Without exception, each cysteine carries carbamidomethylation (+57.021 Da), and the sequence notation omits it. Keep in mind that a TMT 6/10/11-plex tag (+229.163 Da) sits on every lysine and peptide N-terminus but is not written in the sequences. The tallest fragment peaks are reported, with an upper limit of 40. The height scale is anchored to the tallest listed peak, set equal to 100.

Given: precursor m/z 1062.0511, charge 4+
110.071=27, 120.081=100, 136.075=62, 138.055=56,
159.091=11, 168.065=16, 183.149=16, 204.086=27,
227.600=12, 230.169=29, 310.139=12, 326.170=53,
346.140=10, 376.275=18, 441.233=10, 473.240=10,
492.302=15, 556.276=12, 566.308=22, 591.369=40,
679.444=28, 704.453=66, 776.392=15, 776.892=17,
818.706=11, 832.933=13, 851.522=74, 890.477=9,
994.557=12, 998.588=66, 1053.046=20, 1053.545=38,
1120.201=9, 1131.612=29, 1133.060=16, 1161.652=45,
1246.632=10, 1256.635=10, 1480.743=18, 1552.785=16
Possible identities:
1) YVVLFFYPLDFTFVCPTEIIAFSDHAEDFRK | 0.99
PTMs: only the fixed ones
Monoisotopic mass: 4244.1739 Da
Mass error: +0.3 ppm
Share of listed intensity explained: 79%
Backbone bonds with an ion: 16 of 30
Source protein: Peroxiredoxin-2 (Prdx2, Q61171)
Organism: Mus musculus
Order not fixed by the main ion series: Y1-V2, P8-V14, P16-I19, F22-S23, A26-D28, F29-R30
Peak assignments: y1 376.275, y3 679.444, y6 994.557, y7 1131.612, y7^2 566.308, y8 1246.632, y10 1480.743, y11^2 776.392, y12^2 832.933, y16^2 1053.046, y17^2 1133.060, b2 492.302, b3 591.369, b4 704.453, b5 851.522, b6 998.588, b7 1161.652, PLD internal 326.170, PTEI internal 441.233, PLDF internal 473.240, imm. H 110.071, imm. F 120.081, imm. Y 136.075, tag ion 230.169, y11^2+i 776.892, y16^2+i 1053.545

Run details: The material is from Mus musculus. Conditions of this sample: strain: C57BL/6N; sex: male and female mixed in TMT set. The digesting enzyme was trypsin. Instrument used: Orbitrap Exploris 240. Fragmentation used: HCD.